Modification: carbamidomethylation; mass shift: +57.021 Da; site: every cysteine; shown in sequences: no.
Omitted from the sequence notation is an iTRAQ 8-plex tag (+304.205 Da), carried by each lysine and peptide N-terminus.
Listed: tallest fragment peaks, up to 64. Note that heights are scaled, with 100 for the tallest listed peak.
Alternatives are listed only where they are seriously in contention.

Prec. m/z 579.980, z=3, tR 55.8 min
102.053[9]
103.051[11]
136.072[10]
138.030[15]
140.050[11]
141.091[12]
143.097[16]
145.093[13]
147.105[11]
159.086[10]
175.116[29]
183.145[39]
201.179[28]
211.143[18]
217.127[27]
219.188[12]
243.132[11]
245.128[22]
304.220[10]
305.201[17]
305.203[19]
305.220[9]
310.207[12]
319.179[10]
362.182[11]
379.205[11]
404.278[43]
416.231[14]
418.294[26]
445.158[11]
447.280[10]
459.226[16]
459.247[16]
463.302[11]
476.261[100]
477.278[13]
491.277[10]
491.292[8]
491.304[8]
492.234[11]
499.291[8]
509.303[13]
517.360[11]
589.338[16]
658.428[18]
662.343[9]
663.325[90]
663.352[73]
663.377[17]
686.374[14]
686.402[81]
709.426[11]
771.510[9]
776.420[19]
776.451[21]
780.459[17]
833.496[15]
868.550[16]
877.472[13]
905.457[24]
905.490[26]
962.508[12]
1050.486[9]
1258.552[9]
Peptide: WGDIEFPLPFGR
Match probability: 99%
Chemical formula: C77[13C]7H120N19[15N]O20 | From protein: ATP citrate synthase (Ahy_A05g025243, A0A445D8E6) | Location: 239-250 | Taxon: Arachis hypogaea | Precursor neutral mass: 1736.918 Da | Order not fixed by the main ion series: G2-D3, F10-G11
Labelled peaks: 175.116 (y_1), 362.182 (y_3-17), 379.205 (y_3), 463.302 (a_1), 476.261 (y_4), 491.292 (b_1), 589.338 (y_5), 663.352 (b_3), 686.402 (y_6), 776.420 (b_4), 877.472 (a_5), 905.457 (b_5), 962.508 (y_8)

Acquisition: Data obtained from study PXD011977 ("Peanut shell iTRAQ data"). This one is from Arachis hypogaea. Sample details: run type: fraction series; material: shell; extract: high-pH reversed-phase peptide fraction; itraq channels: mixed treatment conditions. Digest: trypsin. Acquisition instrument: TripleTOF 5600.